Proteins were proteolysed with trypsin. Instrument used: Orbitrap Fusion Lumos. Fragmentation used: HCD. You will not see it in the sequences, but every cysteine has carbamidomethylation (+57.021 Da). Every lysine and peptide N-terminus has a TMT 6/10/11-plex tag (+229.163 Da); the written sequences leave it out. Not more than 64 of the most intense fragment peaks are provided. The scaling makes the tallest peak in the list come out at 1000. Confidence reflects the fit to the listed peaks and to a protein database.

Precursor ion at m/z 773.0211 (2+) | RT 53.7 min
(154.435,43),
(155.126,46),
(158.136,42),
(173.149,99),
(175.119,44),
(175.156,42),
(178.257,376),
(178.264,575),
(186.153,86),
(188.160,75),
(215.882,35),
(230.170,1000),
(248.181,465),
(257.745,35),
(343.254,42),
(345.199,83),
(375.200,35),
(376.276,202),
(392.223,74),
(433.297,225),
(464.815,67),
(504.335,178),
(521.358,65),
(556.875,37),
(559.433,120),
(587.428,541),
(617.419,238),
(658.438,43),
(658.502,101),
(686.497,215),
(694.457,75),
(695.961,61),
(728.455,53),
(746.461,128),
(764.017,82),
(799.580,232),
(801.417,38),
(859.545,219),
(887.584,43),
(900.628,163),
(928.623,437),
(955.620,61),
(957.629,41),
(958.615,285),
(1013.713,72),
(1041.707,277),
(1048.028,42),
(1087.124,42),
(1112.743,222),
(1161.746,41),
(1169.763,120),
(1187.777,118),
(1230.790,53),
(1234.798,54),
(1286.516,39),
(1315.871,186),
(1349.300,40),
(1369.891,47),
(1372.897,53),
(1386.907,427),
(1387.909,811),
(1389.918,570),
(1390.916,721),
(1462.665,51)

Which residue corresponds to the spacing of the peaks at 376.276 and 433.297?
Taking the difference yields 57.021, in agreement with glycine (G), residue mass 57.021.

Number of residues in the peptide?
A total of 8 residues.

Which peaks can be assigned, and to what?
- y1 +K, 376.28
- y2 +G, 433.30
- y3 +A, 504.34
- y4 +L, 617.42
- y5 +E, 746.46
- y6 +L, 859.55
- y7 +V, 958.62
- b1 +K, 587.43
- b2 +V, 686.50
- b3 +L, 799.58
- b4 +E, 928.62
- b4²⁺, 464.82
- b5 +L, 1041.71
- b5²⁺, 521.36
- b6 +A, 1112.74
- b6²⁺, 556.88
- b7 +G, 1169.76
- y5-H2O, 728.46
- a1, 559.43
- a2, 658.50
- a4, 900.63
- a5, 1013.71
- p-H2O²⁺, 764.02
- whole tag, 230.17

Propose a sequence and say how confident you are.
1. KVLELAGK: secure

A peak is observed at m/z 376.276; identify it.
m/z 376.276 = y1; the last residue (K), charge 1+.

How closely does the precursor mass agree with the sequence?
Theoretical m/z = 773.0208, thus error = +0.4 ppm.